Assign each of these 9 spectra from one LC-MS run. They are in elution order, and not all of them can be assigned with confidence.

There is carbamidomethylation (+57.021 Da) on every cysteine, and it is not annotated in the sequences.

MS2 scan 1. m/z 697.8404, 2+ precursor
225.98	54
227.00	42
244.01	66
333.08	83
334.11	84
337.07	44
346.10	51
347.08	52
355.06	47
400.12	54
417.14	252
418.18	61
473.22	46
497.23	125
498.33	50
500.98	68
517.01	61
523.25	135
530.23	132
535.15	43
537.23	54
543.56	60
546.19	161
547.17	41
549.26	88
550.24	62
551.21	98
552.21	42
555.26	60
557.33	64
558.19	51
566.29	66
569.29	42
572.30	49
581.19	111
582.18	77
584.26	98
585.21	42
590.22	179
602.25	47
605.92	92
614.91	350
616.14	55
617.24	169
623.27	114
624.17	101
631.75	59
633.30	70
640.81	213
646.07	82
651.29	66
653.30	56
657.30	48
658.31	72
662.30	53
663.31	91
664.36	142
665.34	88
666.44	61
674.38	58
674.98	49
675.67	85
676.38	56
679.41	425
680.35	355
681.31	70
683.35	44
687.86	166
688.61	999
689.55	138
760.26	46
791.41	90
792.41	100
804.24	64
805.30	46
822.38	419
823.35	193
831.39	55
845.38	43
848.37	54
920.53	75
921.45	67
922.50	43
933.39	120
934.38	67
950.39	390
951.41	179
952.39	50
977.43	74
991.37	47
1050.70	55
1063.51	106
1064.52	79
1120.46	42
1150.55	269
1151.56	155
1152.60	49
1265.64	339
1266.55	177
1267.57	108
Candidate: KDSLQEFENAGR picked at isotope +1, 0.99
Theoretical neutral mass: 1392.6634 Da
Bond coverage: 7 of 11
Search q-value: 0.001
Order taken from the database: E6-F7, N9-R12
Assigned peaks:
417.14,y4
418.18,y4 M+1
523.25,y9-H2O^2+
546.19,y5
547.17,y5 M+1
555.26,b5-NH3
572.30,b5
633.30,y11^2+
676.38,y6-NH3
683.35,b6-H2O
688.61,p-H2O^2+
822.38,y7
823.35,y7 M+1
831.39,b7-NH3
848.37,b7
933.39,y8-NH3
934.38,y8-NH3 M+1
950.39,y8
951.41,y8 M+1
977.43,b8
1063.51,y9
1064.52,y9 M+1
1150.55,y10
1151.56,y10 M+1
1265.64,y11
1266.55,y11 M+1

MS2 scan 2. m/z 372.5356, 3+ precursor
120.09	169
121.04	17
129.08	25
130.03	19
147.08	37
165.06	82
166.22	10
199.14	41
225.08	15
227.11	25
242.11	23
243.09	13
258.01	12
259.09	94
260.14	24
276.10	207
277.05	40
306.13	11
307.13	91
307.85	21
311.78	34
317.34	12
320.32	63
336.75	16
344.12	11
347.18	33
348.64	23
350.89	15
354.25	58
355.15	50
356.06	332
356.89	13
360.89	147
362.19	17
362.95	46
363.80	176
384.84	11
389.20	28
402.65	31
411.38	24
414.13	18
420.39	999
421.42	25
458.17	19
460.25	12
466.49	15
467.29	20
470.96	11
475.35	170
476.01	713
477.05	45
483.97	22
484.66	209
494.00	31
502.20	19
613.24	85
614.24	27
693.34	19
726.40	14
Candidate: FQLLHEAEK picked at isotope +1, 0.99
Theoretical neutral mass: 1113.5819 Da
Bond coverage: 5 of 8
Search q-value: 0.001
Order taken from the database: F1-L3, A7-E8
Assigned peaks:
120.09,immonium F
129.08,y1-H2O
147.08,y1
259.09,b2-NH3 or y2-NH3
276.10,y2 or b2
307.13,y5^2+
320.32,b5^2+
347.18,y3
363.80,y6^2+
389.20,b3
420.39,y7^2+ or b7^2+
475.35,y8-H2O^2+
484.66,b8^2+ or y8^2+
613.24,y5
614.24,y5 M+1

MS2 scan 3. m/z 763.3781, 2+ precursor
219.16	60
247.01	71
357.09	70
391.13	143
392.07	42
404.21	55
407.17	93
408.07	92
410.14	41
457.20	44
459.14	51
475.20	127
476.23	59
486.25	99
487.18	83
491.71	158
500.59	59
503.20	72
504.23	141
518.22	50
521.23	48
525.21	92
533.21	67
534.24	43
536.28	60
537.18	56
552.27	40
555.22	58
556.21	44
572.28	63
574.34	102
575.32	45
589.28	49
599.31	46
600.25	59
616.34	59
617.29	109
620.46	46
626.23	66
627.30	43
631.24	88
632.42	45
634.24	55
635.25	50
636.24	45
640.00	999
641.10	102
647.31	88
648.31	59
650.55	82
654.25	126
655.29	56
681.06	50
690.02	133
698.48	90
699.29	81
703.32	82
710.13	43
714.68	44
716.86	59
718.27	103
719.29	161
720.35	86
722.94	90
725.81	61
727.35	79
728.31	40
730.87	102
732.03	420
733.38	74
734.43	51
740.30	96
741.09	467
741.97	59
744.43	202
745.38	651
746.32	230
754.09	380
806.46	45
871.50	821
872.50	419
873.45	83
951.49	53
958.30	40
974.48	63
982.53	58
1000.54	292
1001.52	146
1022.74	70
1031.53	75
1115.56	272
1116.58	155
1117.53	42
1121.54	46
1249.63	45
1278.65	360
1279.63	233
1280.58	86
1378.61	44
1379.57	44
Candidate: FVYDEPAEVAKEK picked at isotope +1, 0.90
Theoretical neutral mass: 1523.7508 Da
Bond coverage: 10 of 12
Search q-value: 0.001
Order taken from the database: F1-V2, P6-A7
Assigned peaks:
219.16,a2
404.21,y3
410.14,b3
457.20,y4-H2O
475.20,y4
525.21,b4
574.34,y5
575.32,y5 M+1
626.23,a5
640.00,y11^2+
654.25,b5
655.29,b5 M+1
703.32,y6
733.38,b6-H2O
754.09,p-H2O^2+
871.50,y8
872.50,y8 M+1
951.49,b8
982.53,y9-H2O
1000.54,y9
1001.52,y9 M+1
1115.56,y10
1116.58,y10 M+1
1121.54,b10
1249.63,b11
1278.65,y11
1279.63,y11 M+1
1378.61,b12
1379.57,b12 M+1

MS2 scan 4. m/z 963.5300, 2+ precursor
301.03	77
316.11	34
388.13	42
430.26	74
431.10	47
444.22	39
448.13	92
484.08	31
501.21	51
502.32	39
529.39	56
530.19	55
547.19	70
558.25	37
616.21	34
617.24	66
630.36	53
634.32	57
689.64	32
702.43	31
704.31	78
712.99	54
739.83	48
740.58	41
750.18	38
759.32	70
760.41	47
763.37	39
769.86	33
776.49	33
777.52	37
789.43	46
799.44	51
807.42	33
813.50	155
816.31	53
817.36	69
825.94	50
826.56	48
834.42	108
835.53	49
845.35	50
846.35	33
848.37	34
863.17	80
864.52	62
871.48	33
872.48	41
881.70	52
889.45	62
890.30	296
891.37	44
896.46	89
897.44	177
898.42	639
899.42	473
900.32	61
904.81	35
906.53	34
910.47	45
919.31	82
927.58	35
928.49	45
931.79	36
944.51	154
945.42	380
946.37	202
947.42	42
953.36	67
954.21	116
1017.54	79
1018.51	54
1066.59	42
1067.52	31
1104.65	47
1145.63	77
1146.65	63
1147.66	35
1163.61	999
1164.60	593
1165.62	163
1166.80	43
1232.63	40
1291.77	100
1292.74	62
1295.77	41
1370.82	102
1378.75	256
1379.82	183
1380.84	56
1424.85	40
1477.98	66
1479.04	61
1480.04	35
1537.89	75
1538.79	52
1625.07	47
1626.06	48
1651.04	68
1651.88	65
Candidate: NSVFVSKPGLHEEILQK picked at isotope +1, 0.95
Theoretical neutral mass: 1924.0418 Da
Bond coverage: 10 of 16
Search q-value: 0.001
Order taken from the database: N1-V3, G9-L10, E13-I14, L15-K17
Assigned peaks:
301.03,b3
388.13,y3
448.13,b4
547.19,b5
616.21,b6-H2O
617.24,b6-NH3
630.36,y5
634.32,b6
759.32,y6
896.46,y7
897.44,y16-H2O^2+ or y16-NH3^2+
898.42,b9-H2O
899.42,b9-H2O M+1
954.21,p-H2O^2+
1066.59,y9
1067.52,y9 M+1
1145.63,y10-H2O
1163.61,y10
1164.60,y10 M+1
1291.77,y11
1292.74,y11 M+1
1295.77,b12
1378.75,y12
1379.82,y12 M+1
1537.89,b14
1538.79,b14 M+1

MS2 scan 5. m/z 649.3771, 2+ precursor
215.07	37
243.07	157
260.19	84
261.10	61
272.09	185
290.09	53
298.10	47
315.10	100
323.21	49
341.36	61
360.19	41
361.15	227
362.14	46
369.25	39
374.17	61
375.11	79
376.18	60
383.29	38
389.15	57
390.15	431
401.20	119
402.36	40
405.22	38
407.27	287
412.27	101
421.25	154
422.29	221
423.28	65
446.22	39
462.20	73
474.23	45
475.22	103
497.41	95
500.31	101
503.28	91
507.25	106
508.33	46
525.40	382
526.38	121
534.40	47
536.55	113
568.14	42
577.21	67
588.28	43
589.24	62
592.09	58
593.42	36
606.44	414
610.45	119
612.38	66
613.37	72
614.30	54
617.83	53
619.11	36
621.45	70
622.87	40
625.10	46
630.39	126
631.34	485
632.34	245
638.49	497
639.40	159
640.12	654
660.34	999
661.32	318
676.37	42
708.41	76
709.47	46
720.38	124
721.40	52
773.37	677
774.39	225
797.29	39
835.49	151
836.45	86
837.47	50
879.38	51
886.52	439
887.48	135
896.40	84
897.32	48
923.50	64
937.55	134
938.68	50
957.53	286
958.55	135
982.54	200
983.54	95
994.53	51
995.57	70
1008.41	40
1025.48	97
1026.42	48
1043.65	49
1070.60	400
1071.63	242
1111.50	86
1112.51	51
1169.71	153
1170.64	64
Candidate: KVLAIIPSN(+0.98)GER, 0.80; else something unlisted, 0.20
Assigned peaks:
323.21,b3-H2O
341.36,b3
361.15,y3
362.14,y3 M+1
412.27,b4
497.41,a5
525.40,b5
526.38,b5 M+1
610.45,a6
621.45,b6-NH3
638.49,b6
639.40,b6 M+1
640.12,p-H2O^2+
660.34,y6
661.32,y6 M+1
773.37,y7
774.39,y7 M+1
886.52,y8
887.48,y8 M+1
937.55,b9
938.68,b9 M+1
957.53,y9
958.55,y9 M+1
994.53,b10
1070.60,y10
1071.63,y10 M+1
1169.71,y11
1170.64,y11 M+1

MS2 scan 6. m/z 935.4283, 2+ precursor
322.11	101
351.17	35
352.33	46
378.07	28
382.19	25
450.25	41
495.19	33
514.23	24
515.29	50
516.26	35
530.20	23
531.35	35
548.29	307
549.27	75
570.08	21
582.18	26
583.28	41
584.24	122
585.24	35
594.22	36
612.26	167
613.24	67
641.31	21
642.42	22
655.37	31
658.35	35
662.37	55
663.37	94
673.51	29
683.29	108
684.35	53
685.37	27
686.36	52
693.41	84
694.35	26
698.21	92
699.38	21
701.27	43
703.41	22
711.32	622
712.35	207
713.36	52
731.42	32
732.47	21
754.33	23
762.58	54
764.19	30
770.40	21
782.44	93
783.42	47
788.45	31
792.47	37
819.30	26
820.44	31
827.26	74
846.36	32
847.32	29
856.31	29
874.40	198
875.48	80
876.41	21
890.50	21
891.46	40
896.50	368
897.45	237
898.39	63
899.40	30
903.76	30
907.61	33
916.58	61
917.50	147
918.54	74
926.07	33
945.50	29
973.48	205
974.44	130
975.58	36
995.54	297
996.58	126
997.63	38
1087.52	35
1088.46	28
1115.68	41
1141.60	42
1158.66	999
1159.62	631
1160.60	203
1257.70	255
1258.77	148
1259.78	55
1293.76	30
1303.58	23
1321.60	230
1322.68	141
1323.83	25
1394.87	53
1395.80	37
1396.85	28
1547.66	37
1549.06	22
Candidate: SEEEHVYVNAYPEFR picked at isotope +1, 0.99
Theoretical neutral mass: 1867.8377 Da
Bond coverage: 9 of 14
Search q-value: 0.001
Order taken from the database: A10-Y11, P12-E13, F14-R15
Assigned peaks:
322.11,y2
531.35,y4-NH3
548.29,y4
549.27,y4 M+1
584.24,a5
594.22,b5-H2O
612.26,b5
613.24,b5 M+1
683.29,a6
693.41,y5-H2O or b6-H2O
698.21,y11^2+
711.32,b6 or y5
782.44,y6
783.42,y6 M+1
846.36,a7
856.31,b7-H2O
874.40,b7
875.48,b7 M+1
891.46,y14^2+
896.50,y7
897.45,y7 M+1
945.50,a8
973.48,b8
974.44,b8 M+1
995.54,y8
996.58,y8 M+1
1087.52,b9
1088.46,b9 M+1
1158.66,y9
1159.62,y9 M+1
1257.70,y10
1258.77,y10 M+1
1303.58,b11-H2O
1321.60,b11
1322.68,b11 M+1
1547.66,b13

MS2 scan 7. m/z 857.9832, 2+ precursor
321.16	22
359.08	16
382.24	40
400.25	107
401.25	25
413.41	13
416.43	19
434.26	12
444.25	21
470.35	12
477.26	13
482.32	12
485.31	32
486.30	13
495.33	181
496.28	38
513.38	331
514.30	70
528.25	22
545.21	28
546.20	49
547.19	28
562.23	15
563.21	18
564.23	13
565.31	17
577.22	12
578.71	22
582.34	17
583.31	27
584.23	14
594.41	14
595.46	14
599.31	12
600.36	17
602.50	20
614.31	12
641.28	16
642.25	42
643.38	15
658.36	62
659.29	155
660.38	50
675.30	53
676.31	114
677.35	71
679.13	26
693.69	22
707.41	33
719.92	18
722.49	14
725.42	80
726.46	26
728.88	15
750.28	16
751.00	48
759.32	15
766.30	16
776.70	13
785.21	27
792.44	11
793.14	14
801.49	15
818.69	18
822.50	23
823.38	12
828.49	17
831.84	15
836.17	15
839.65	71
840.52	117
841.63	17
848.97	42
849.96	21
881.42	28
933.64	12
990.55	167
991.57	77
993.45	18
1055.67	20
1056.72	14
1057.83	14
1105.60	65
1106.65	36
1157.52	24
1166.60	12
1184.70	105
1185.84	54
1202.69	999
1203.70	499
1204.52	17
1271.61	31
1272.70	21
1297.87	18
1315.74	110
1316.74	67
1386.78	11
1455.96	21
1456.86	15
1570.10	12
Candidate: LTGKLPN(+0.98)GTTATDLALK, 0.98
Theoretical neutral mass: 1713.9513 Da
Precursor error: +0.3 ppm
Bond coverage: 7 of 16
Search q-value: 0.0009
Order taken from the database: L1-T2, G3-K4, G8-A11, T12-D13, L14-K17
Assigned peaks:
382.24,b4-H2O
400.25,b4
401.25,b4 M+1
444.25,y4
485.31,a5
495.33,b5-H2O
513.38,b5
514.30,b5 M+1
658.36,y13^2+
660.38,y6
707.41,b7-H2O
725.42,b7
726.46,b7 M+1
751.00,y15^2+
848.97,p-H2O^2+
990.55,y10
991.57,y10 M+1
1105.60,y11
1106.65,y11 M+1
1184.70,y12-H2O
1185.84,y12-H2O M+1
1202.69,y12
1203.70,y12 M+1
1271.61,b13
1272.70,b13 M+1
1315.74,y13
1316.74,y13 M+1

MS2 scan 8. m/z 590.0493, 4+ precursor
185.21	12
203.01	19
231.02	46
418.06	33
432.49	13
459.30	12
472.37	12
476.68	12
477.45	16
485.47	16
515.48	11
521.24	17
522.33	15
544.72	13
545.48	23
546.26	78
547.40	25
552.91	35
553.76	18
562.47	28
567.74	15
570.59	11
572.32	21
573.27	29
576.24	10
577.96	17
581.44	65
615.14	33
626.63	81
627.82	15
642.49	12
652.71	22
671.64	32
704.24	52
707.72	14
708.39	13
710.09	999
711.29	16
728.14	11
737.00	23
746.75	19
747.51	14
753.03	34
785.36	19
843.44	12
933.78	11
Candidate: TEN(+0.98)GLGEIKYPLAADTNHAVSR, 0.70; else something unlisted, 0.30
Assigned peaks:
231.02,b2
418.06,y12^3+
552.91,y15^3+
573.27,b6
626.63,y12^2+
671.64,y19^3+
710.09,y20^3+
753.03,y21^3+

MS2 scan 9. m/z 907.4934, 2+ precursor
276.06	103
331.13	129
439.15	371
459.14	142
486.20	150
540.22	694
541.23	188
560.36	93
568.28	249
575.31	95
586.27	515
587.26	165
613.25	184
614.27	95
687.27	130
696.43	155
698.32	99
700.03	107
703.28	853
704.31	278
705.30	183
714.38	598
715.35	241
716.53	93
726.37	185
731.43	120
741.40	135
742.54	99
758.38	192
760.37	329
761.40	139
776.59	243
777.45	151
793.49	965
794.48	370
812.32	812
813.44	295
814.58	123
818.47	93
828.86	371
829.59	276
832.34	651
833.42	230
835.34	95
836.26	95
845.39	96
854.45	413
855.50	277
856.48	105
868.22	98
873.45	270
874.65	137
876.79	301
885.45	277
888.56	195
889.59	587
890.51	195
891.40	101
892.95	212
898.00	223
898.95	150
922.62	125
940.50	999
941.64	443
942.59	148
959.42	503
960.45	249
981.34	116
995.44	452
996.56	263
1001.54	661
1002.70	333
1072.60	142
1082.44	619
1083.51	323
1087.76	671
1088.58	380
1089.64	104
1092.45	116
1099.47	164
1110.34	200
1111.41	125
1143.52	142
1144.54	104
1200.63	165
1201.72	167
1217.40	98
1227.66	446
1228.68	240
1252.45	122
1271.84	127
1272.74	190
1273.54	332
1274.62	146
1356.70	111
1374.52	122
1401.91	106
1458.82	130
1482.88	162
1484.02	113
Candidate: KLIGEEALFPEPGTPSK picked at isotope +1, 0.99
Theoretical neutral mass: 1811.9669 Da
Bond coverage: 9 of 16
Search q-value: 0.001
Order taken from the database: K1-I3, G4-E5, P12-T14, P15-K17
Assigned peaks:
331.13,y3
568.28,y6-H2O
586.27,y6
587.26,y6 M+1
698.32,y7-NH3
715.35,y7
716.53,y7 M+1
741.40,b7
812.32,y8
813.44,y8 M+1
854.45,b8
855.50,b8 M+1
898.00,p-H2O^2+
959.42,y9
960.45,y9 M+1
1001.54,b9
1002.70,b9 M+1
1072.60,y10
1143.52,y11
1144.54,y11 M+1
1227.66,b11
1228.68,b11 M+1
1272.74,y12
1458.82,y14
1482.88,b14
1484.02,b14 M+1

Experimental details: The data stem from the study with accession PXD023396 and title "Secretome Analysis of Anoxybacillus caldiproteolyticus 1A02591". The specimen is from Thermaerobacillus caldiproteolyticus. Protein digestion was performed with trypsin. Instrument used: LTQ Orbitrap Elite. Fragmentation used: CID. Fragment masses are of low resolution, good to about 0.5 m/z.